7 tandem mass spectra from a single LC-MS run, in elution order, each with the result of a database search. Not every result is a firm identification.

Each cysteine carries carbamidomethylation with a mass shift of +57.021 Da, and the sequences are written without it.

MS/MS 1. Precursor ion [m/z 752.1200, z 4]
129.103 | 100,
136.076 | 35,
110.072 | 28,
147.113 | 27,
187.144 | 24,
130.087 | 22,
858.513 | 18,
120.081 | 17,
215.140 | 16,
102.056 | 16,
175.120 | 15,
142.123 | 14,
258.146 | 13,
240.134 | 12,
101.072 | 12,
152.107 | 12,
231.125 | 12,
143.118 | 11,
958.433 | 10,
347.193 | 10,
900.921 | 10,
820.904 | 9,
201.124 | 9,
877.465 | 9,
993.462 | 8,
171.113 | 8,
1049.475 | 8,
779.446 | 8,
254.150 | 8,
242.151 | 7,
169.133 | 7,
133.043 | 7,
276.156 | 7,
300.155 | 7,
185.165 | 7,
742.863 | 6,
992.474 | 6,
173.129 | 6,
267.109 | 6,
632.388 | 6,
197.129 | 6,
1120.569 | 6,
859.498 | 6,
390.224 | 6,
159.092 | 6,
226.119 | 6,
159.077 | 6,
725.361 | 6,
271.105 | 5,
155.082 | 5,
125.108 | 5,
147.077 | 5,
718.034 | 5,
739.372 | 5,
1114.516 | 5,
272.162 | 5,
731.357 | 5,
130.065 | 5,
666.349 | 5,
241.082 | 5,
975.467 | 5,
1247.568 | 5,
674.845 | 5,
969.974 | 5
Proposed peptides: {"LTGIKHELQANCYEEVKDRCTLAEK": 0.90}
Chemical formula: C127H209N37O43S2
Matched intensity: 65%
Order not shown by the fragments: L1-T2, I4-E7, L8-Q9, A10-N11, E15-V16, R19-L22
Peaks accounted for: [(101.072, "imm(Q)"), (102.056, "imm(E)"), (110.072, "imm(H)"), (129.103, "y1-H2O"), (130.087, "y1-NH3"), (133.043, "imm(C(cam))"), (136.076, "imm(Y)"), (143.118, "GI-CO internal"), (147.113, "y1"), (159.077, "TG internal"), (171.113, "GI internal"), (187.144, "a2"), (197.129, "b2-H2O"), (215.140, "b2"), (242.151, "LQ internal"), (254.150, "b3-H2O"), (258.146, "y2-H2O"), (267.109, "HE internal"), (272.162, "b3"), (276.156, "y2"), (347.193, "y3"), (390.224, "b7++"), (632.388, "b6-H2O"), (674.845, "y11++"), (739.372, "y12++"), (779.446, "b7"), (820.904, "y13++"), (877.465, "y7"), (900.921, "y14++"), (975.467, "y8-NH3"), (992.474, "y8"), (993.462, "y16++"), (1120.569, "y9")]

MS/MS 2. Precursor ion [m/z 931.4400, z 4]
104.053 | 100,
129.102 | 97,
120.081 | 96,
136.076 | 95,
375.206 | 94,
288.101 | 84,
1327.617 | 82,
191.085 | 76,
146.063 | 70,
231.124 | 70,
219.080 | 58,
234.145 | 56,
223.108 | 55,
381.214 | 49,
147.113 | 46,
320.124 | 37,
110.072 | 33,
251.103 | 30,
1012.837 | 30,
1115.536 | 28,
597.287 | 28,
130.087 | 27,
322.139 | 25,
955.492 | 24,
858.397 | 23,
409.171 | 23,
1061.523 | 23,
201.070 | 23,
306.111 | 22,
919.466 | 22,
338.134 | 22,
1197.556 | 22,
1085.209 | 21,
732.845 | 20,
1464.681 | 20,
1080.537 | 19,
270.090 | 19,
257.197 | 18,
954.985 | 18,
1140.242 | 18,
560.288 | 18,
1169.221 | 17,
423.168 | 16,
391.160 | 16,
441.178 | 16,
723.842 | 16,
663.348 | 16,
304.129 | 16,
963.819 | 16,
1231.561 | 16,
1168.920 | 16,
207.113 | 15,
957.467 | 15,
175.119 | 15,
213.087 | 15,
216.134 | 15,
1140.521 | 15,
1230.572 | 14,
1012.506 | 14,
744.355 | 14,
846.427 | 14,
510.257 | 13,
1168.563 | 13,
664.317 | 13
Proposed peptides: {"MSSYAFFVQ[+0.9840]TCREEHKKKHPDASVNFSEFSK": 0.80, "MSSYAFFVQTCREEHKKKHPDASVNFSEFSK picked at isotope +1": 0.20}
Peaks accounted for, assuming the first: [(104.053, "imm(M)"), (110.072, "imm(H)"), (120.081, "imm(F)"), (129.102, "y1-H2O"), (130.087, "y1-NH3"), (136.076, "imm(Y)"), (147.113, "y1"), (191.085, "a2"), (201.070, "b2-H2O"), (213.087, "PD internal"), (216.134, "y2-H2O"), (219.080, "b2"), (223.108, "SY-CO internal"), (234.145, "y2"), (251.103, "SY internal"), (257.197, "KK internal"), (288.101, "b3-H2O"), (304.129, "SYA-H2O internal"), (306.111, "b3"), (320.124, "SSY-H2O internal"), (322.139, "SYA internal"), (338.134, "SSY internal"), (381.214, "y3"), (409.171, "SSYA internal"), (510.257, "y4"), (597.287, "y5"), (664.317, "y12++"), (723.842, "y13-H2O++"), (732.845, "y13++"), (744.355, "y6"), (858.397, "y7"), (957.467, "y8"), (1012.837, "y25+++"), (1115.536, "y10"), (1230.572, "y11"), (1327.617, "y12"), (1464.681, "y13")]

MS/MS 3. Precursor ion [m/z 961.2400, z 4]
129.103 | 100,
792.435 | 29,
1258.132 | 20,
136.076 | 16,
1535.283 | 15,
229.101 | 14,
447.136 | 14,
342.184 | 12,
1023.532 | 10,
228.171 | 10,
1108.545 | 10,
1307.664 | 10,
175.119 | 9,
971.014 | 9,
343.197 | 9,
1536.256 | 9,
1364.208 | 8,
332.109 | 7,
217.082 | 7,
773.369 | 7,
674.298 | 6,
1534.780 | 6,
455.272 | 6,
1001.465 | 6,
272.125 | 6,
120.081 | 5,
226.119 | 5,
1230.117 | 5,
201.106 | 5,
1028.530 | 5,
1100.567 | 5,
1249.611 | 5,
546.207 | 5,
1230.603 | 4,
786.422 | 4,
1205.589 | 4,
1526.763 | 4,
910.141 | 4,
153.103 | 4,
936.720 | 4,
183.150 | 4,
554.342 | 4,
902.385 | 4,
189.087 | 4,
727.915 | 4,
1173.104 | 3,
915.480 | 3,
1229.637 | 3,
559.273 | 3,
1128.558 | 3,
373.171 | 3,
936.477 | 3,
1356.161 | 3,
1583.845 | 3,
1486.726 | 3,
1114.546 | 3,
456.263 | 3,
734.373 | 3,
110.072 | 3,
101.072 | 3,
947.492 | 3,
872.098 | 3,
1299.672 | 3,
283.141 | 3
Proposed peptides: {"VKDTDDVPMILVGNKCDLEDERVVGKEQGQNLAR picked at isotope +1": 0.90}
Chemical formula: C160H270N48O57S2
Matched intensity: 51%
Order not shown by the fragments: V1-K2, T4-D5, P8-M9, G13-K15, L18-D20, R22-V24, G25-K26, Q28-A33
Peaks accounted for: [(101.072, "imm(Q)"), (175.119, "y1"), (228.171, "b2"), (332.109, "DTD internal"), (342.184, "PMI internal"), (343.197, "b3"), (447.136, "DTDD internal"), (455.272, "y4-H2O"), (456.263, "y4-NH3"), (554.342, "PMILV internal"), (559.273, "b5"), (674.298, "b6"), (727.915, "y13++"), (773.369, "b7"), (786.422, "y7"), (792.435, "y14++"), (872.098, "y23+++"), (915.480, "y8"), (947.492, "y25+++"), (971.014, "y17++"), (1001.465, "b9"), (1023.532, "y27+++"), (1028.530, "y18++"), (1100.567, "y10"), (1108.545, "y19++"), (1114.546, "b10"), (1249.611, "y22-NH3++"), (1258.132, "y22++"), (1307.664, "y23++"), (1364.208, "y24++"), (1534.780, "y27++"), (1535.283, "y27++ isotope"), (1583.845, "y14")]

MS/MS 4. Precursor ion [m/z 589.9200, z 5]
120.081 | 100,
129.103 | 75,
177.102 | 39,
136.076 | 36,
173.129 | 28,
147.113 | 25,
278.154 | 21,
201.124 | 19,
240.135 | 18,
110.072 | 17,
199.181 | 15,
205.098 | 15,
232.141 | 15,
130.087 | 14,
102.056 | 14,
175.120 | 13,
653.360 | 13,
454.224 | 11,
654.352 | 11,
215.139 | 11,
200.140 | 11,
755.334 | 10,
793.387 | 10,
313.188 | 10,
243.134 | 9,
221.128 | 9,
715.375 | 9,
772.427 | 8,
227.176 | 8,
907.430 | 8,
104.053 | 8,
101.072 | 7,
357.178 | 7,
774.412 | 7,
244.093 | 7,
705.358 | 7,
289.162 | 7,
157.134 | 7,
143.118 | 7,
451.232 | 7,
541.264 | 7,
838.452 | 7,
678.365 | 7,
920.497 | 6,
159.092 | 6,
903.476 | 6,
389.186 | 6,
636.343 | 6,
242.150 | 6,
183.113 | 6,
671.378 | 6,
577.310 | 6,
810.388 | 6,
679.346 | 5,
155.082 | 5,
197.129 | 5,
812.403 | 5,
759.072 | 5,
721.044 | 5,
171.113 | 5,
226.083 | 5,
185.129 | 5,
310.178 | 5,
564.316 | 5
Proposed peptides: {"QKVDSLLENLEKIEKEQSKQAVEMK picked at isotope +1": 0.90}
Chemical formula: C126H218N34O44S
Matched intensity: 35%
Order not shown by the fragments: Q1-L6, E8-E11, I13-Q17, S18-K19, A21-E23
Peaks accounted for: [(101.072, "a1"), (102.056, "imm(E)"), (104.053, "imm(M)"), (129.103, "y1-H2O"), (130.087, "y1-NH3"), (147.113, "y1"), (240.135, "b2-NH3"), (278.154, "y2"), (357.178, "LEN internal"), (389.186, "y3-H2O"), (454.224, "b4-NH3"), (541.264, "b5-NH3"), (577.310, "y5"), (653.360, "b6-H2O"), (654.352, "b6-NH3"), (671.378, "b6"), (705.358, "y6"), (721.044, "y18+++"), (774.412, "y13++"), (838.452, "y14++"), (903.476, "y8-NH3"), (920.497, "y8")]

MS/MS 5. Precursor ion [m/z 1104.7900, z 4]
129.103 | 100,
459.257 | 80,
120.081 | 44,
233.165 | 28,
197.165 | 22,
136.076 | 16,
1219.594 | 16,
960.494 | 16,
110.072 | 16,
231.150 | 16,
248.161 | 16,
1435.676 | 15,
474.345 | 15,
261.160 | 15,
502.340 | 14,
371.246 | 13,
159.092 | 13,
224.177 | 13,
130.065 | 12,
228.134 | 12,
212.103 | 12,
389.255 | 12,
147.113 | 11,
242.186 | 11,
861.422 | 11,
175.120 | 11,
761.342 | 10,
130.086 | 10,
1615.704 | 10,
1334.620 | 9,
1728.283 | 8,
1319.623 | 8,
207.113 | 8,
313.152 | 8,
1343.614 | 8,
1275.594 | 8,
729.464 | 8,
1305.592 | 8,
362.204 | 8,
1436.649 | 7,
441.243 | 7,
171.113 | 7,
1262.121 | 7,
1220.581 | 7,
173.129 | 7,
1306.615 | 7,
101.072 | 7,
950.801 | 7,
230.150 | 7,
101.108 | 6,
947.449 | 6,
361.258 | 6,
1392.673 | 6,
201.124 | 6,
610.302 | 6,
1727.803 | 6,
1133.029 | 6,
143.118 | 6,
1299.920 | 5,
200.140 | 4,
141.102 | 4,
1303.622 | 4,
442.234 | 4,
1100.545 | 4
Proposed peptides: {"KLFIGGLSFETTDESLRSHFEQWGTLTDCVVMRDPNTK picked at isotope +1": 0.85}
Chemical formula: C194H300N52O62S2
Matched intensity: 75%
Order not shown by the fragments: K1-L2, G5-L7, S8-Q22, W23-L26, C29-V30, M32-D34
Peaks accounted for: [(101.072, "imm(Q)"), (101.108, "a1"), (110.072, "imm(H)"), (120.081, "imm(F)"), (129.103, "y1-H2O"), (130.086, "y1-NH3"), (143.118, "IG-CO internal"), (147.113, "y1"), (159.092, "imm(W)"), (171.113, "IG internal"), (173.129, "LS-CO internal"), (201.124, "LS internal"), (212.103, "PN internal"), (224.177, "b2-H2O"), (228.134, "IGG internal"), (230.150, "y2-H2O"), (233.165, "LF-CO internal"), (242.186, "b2"), (248.161, "y2"), (261.160, "LF internal"), (313.152, "PNT internal"), (361.258, "a3"), (362.204, "y3"), (371.246, "b3-H2O"), (389.255, "b3"), (441.243, "y4-H2O"), (442.234, "y4-NH3"), (459.257, "y4"), (474.345, "a4"), (502.340, "b4"), (610.302, "y10++"), (729.464, "b7"), (861.422, "y7"), (960.494, "y8"), (1219.594, "y10"), (1262.121, "b22++"), (1319.623, "b34+++"), (1334.620, "y11"), (1435.676, "y12")]

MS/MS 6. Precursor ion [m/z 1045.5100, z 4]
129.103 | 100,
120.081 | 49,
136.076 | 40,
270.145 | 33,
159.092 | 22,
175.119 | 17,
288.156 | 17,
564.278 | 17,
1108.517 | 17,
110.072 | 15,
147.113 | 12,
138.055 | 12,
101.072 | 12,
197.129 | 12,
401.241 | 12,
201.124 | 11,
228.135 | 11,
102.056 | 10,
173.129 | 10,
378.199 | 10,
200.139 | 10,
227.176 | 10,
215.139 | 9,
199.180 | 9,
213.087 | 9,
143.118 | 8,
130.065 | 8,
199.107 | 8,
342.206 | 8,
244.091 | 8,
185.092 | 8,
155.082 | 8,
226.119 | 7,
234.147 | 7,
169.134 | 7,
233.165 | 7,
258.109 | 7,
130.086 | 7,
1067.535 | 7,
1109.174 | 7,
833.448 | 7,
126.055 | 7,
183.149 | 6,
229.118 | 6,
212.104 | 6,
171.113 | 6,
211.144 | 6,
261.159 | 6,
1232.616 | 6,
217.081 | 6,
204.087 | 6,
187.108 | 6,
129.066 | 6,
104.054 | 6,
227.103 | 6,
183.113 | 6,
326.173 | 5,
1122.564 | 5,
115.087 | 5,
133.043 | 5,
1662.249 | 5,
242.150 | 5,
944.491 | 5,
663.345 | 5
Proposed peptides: {"SSILLDVKPWDDETDMAKLEECVRSIQADGLVWGSSK picked at isotope +1": 0.80, "SSILLDVKPWDDETDMAKLEECVRSIQ[+0.9840]ADGLVWGSSK": 0.05}
Peaks accounted for, assuming the first: [(101.072, "imm(Q)"), (102.056, "imm(E)"), (104.054, "imm(M)"), (129.103, "y1-H2O"), (130.086, "y1-NH3"), (133.043, "imm(C(cam))"), (147.113, "y1"), (159.092, "imm(W)"), (234.147, "y2"), (244.091, "ADG internal"), (270.145, "b3-H2O"), (288.156, "b3"), (378.199, "y4"), (401.241, "b4"), (564.278, "y5"), (663.345, "y6"), (833.448, "y8"), (1067.535, "y19++"), (1122.564, "y20-H2O++"), (1232.616, "y22++")]

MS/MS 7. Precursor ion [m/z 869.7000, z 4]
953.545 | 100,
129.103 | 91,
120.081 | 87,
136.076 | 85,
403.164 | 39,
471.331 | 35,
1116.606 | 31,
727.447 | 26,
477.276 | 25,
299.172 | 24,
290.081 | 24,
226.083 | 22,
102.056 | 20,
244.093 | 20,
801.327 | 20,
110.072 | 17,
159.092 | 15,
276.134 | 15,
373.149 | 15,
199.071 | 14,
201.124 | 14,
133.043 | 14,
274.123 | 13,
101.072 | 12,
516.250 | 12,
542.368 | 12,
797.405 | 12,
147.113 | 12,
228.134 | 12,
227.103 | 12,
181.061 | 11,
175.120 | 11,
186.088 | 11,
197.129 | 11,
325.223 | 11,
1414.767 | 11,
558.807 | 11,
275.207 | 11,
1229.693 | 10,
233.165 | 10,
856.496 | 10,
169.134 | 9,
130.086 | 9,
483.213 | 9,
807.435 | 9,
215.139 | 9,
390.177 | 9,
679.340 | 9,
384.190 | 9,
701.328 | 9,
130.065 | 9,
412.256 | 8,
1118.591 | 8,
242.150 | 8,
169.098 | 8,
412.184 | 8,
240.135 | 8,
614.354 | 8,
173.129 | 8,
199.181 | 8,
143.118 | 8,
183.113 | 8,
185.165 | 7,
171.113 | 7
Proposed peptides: {"ENFQNWLKDGTVLCELINALYPEGQAPVKK picked at isotope +1": 0.90}
Chemical formula: C157H244N40O47S
Matched intensity: 83%
Order not shown by the fragments: E1-N2, F3-I17, N18-A19, G24-Q25, P27-V28
Peaks accounted for: [(101.072, "imm(Q)"), (102.056, "a1"), (120.081, "imm(F)"), (129.103, "y1-H2O"), (130.086, "y1-NH3"), (133.043, "imm(C(cam))"), (136.076, "imm(Y)"), (147.113, "y1"), (159.092, "imm(W)"), (169.098, "AP internal"), (169.134, "PV-CO internal"), (173.129, "TV-CO internal"), (183.113, "TV-H2O internal"), (186.088, "NA internal"), (197.129, "PV internal"), (201.124, "TV internal"), (226.083, "b2-H2O"), (227.103, "PE internal"), (228.134, "IN internal"), (244.093, "b2"), (274.123, "LC internal"), (275.207, "y2"), (276.134, "FQ internal"), (290.081, "CE internal"), (299.172, "INA internal"), (325.223, "PVK internal"), (373.149, "b3-H2O"), (390.177, "NFQ internal"), (403.164, "LCE internal"), (412.184, "PEGQ internal"), (412.256, "LINA internal"), (471.331, "y4"), (477.276, "y9++"), (516.250, "LCEL internal"), (542.368, "y5"), (558.807, "y10++"), (727.447, "y7"), (801.327, "b6-H2O"), (856.496, "y8"), (953.545, "y9"), (1116.606, "y10"), (1229.693, "y11"), (1414.767, "y13")]

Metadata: Organism: Homo sapiens. The digestion used trypsin. Tandem mass spectra were obtained by HCD.